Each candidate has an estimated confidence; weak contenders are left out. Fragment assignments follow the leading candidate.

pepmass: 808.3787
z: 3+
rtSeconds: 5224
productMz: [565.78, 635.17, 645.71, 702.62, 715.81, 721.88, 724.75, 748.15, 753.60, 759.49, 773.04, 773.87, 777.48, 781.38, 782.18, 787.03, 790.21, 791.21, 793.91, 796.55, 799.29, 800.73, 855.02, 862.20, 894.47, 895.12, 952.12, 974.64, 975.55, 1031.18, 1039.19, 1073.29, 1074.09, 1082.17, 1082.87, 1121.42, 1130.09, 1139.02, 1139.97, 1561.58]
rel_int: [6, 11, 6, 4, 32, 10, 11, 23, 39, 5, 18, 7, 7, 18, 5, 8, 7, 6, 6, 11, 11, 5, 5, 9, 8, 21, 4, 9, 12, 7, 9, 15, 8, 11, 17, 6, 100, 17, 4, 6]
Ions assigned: y5 = 635.17, y7 +NL = 862.20, b8 = 1031.18, b10^2 +VC[+57.0215] = 645.71, b12^2 +SA = 724.75, b13 +L = 1561.58, b13^2 = 781.38, b15^2 +NL = 895.12, b16^2 +C[+57.0215] = 974.64, b17^2 +Q = 1039.19, b18^2 +S = 1082.87, b19^2 +L = 1139.02, b12-H2O^2 = 715.81, b18-H2O^2 = 1073.29, b19-H2O^2 = 1130.09, y6 or b5 = 748.15
Interpretation: [+229.1629]-GEMSNPGEVC[+57.0215]SALNLC[+57.0215]QSLQ
How sure: 90%
Mods: a TMT 6/10/11-plex tag on the N-terminus, carbamidomethylation on C10 and carbamidomethylation on C16; Bond coverage: 9 of 19; Taxon: Mus musculus; Cleavage: one end was not made by the enzyme

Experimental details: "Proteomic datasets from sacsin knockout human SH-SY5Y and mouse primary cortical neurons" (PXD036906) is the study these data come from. The biological material was derived from Mus musculus. The proteins were cleaved with trypsin. Acquired with CID fragmentation. Fragment m/z values are accurate only to about 0.5.